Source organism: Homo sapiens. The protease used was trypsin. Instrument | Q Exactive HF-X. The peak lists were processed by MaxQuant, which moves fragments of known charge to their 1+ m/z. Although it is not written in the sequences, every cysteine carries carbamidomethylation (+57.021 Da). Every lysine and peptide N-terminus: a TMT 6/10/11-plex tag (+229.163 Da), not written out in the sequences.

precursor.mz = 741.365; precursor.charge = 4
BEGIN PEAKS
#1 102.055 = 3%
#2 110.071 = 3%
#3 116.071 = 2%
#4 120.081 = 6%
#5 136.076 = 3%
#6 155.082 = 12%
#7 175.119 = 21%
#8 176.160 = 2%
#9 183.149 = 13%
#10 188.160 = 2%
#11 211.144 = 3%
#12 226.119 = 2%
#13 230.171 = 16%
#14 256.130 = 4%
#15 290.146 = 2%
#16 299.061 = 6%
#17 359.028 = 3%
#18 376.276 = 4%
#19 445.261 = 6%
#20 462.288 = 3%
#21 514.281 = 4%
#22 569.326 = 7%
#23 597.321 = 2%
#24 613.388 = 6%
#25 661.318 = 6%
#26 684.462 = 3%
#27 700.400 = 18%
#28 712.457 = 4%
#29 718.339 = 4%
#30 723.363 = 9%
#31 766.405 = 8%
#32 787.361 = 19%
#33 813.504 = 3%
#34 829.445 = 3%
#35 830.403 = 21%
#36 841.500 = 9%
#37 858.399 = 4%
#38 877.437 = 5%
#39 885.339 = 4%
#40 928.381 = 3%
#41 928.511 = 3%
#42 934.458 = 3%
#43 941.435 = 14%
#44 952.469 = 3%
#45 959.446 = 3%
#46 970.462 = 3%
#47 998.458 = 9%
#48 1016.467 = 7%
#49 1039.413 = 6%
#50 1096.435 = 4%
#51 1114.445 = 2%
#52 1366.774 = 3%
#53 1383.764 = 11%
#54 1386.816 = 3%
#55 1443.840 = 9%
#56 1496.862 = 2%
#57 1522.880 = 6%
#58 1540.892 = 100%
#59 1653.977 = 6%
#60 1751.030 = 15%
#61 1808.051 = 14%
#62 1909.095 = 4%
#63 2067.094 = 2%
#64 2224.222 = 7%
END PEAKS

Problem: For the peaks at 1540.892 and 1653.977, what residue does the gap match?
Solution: The match is leucine or isoleucine (L/I): gap 113.085, residue mass 113.084.

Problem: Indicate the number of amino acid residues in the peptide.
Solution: 23 amino acid residues.

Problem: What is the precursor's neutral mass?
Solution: Computed: 2961.431 Da. Method: (m/z − 1.00728) × 4.

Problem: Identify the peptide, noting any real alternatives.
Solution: {"TNS(ph)M(ox)GS(ph)ATGPLPGTKVEPTVLDR": 0.95}

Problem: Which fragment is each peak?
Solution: imm E (102.06) | internal-GP (155.08) | y1 (175.12) | internal-PL-28 (183.15) | internal-PL (211.14) | whole tag (230.17) | internal-TGP (256.13) | y2 (290.15) | b2 (445.26) | b3-98 (514.28) | internal-PGTK (613.39) | b4-98 (661.32) | y6 (700.40) | internal-PGTKV (712.46) | b5-98 (718.34) | y7 (829.45) | internal-PGTKVE (841.50) | b6-98 (885.34) | y8 (928.51) | b9-98 (1114.45) | y10 (1386.82) | y11 (1443.84) | y12-18 (1522.88) | y12 (1540.89) | y13 (1653.98) | y14 (1751.03) | y15 (1808.05) | y16 (1909.10)

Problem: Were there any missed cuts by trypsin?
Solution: It contains 1, located after K15.